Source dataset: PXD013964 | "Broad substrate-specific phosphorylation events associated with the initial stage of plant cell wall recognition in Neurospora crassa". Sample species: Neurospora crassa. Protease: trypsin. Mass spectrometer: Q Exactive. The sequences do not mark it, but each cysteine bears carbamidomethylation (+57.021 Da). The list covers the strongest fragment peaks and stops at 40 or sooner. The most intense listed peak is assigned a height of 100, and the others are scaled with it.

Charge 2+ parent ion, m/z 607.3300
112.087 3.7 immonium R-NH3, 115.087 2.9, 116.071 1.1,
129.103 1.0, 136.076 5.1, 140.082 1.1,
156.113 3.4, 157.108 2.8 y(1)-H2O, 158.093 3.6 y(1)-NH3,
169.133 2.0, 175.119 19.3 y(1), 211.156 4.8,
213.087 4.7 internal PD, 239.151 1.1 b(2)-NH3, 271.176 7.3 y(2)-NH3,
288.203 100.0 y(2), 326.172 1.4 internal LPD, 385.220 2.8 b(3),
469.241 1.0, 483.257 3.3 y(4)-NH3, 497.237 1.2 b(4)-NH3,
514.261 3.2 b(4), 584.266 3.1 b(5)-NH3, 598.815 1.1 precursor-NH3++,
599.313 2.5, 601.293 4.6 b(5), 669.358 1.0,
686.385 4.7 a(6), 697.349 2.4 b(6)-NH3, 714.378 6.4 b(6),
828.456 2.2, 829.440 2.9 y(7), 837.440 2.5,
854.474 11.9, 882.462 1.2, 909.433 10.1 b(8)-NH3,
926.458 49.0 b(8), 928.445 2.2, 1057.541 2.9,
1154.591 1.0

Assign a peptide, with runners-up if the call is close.
RVEESLPDLR (almost certain)